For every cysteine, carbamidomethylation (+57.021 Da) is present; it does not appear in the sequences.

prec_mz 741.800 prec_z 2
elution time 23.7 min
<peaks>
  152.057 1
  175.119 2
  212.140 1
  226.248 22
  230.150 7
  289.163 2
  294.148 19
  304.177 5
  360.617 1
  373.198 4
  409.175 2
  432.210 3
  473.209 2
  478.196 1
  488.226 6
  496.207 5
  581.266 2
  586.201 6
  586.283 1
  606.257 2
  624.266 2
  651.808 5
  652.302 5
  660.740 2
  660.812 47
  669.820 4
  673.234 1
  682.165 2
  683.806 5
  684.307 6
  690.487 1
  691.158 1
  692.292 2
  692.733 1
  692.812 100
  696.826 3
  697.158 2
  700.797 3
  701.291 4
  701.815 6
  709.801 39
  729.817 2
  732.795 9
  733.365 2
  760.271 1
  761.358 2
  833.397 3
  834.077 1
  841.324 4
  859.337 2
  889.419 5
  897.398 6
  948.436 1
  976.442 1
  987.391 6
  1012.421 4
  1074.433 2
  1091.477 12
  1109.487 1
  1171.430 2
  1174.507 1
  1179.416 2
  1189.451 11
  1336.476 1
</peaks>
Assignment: RFS(+79.97)DSSVQSDM(+15.99)K
Confidence: confident
Elemental formula: C56H92N17O26PS; Monoisotopic mass: 1481.5858 Da; Cleavages seen: 10 of 11
Annotation:
y2-CH4SO	230.15
y2	294.15
b2	304.18
b3-H3PO4	373.20
y3	409.18
y4-CH4SO	432.21
y4-H2O	478.20
b4-H3PO4	488.23
y4	496.21
b4	586.20
y5-H2O	606.26
y5	624.27
b5	673.23
prec-H3PO4(2+)	692.81
prec-CH4SO(2+)	709.80
prec-H2O(2+)	732.80
b6	760.27
b7-H3PO4	761.36
y8-CH4SO	833.40
b7-H2O	841.32
b7	859.34
b8-H3PO4	889.42
y8	897.40
b9-H3PO4	976.44
b8	987.39
y9	1012.42
b9	1074.43
b10-H3PO4	1091.48
y10	1179.42
b10	1189.45
b11	1336.48

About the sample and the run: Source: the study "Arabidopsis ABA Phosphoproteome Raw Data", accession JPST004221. The sample comes from Arabidopsis thaliana. The sample: strain: Col-0; genotype: wild type; material: shoot; treatment: abscisic acid (ABA); dose: 50 µM; time: 90 min; extract: phosphopeptide enrichment (HAMMOC). The proteins underwent trypsin digestion. Spectra were acquired by HCD fragmentation; the instrument was Q Exactive.